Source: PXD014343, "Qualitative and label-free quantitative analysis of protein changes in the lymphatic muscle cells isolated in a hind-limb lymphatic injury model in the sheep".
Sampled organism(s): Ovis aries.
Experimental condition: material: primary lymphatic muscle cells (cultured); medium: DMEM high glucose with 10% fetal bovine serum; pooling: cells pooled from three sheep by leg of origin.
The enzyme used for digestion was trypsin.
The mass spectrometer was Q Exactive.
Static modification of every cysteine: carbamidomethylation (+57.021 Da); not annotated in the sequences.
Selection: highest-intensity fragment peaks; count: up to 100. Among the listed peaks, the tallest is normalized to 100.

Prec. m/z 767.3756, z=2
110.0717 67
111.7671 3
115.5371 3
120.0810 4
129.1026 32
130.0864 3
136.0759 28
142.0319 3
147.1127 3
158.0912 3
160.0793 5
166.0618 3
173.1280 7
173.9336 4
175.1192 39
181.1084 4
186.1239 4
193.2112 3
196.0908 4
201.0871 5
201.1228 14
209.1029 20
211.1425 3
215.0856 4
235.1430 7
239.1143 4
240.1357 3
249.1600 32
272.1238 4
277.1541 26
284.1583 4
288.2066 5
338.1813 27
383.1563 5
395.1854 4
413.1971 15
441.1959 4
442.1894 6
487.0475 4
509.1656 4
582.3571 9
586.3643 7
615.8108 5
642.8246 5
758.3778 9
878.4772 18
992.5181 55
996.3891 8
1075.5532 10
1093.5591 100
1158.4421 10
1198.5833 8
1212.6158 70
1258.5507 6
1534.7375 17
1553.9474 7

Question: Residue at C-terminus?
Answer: R, that is, arginine.

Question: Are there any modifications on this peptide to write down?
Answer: No modification to report.

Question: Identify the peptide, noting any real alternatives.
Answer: MTAHTNYENAIIR
Conf.: 99%

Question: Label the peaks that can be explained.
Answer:
175.1192: y1
288.2066: y2
586.3643: y5
878.4772: y7
992.5181: y8
1093.5591: y9
615.8108: y10(2+)
441.1959: b4
158.0912: y1-17
1075.5532: y9-18
1212.6158: y10-18
642.8246: y11-17(2+)
215.0856: b2-18
413.1971: a4
758.3778: parent-18(2+)
181.1084: int. AH-28
209.1029: int. AH
239.1143: int. HT
110.0717: imm. H
136.0759: imm. Y